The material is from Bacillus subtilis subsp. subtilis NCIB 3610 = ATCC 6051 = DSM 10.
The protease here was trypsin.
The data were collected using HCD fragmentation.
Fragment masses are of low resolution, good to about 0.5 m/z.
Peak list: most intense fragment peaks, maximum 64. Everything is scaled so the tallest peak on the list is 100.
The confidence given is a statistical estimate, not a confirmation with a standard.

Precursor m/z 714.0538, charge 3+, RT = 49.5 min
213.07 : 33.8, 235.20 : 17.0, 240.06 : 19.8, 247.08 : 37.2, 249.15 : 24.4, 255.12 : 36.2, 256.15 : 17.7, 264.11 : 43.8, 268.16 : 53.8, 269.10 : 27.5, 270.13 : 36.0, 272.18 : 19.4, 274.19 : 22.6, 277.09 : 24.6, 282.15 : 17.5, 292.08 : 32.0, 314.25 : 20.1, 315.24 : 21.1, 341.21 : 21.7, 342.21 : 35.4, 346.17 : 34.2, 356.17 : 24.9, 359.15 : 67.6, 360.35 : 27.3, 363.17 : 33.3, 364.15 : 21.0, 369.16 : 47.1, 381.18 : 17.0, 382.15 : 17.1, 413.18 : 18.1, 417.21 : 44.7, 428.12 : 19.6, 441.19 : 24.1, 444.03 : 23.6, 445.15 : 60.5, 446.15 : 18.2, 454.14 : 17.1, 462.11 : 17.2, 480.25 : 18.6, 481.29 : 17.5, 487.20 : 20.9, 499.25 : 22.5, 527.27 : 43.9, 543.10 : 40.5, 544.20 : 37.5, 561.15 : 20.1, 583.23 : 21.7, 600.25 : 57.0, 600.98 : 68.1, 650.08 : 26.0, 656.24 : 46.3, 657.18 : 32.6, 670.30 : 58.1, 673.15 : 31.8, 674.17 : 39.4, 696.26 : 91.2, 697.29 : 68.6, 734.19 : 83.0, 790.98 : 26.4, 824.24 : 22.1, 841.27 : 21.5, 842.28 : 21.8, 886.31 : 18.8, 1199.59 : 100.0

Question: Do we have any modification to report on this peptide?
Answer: No, nothing to report.

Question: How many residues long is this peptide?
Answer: 19 residues in total.

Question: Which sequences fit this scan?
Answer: QYAVVLPAVPDTNVWKPDK, 99%

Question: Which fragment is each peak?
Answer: 359.15 (y3 +PDK), 487.20 (y4 +K), 673.15 (y5 +W), 886.31 (y7 +NV), 1199.59 (y10 +PDT), 600.25 (y10(2+)), 650.08 (y11(2+) +V), 527.27 (y14(3+) +LPA), 292.08 (b2 +QY), 363.17 (b3 +A), 462.11 (b4 +V), 561.15 (b5 +V), 674.17 (b6 +L), 842.28 (b8 +PA), 341.21 (y3-18), 274.19 (b2-18), 264.11 (a2), 444.03 (y7(2+) or b4-18), 734.19 (y13(2+) or b14(2+))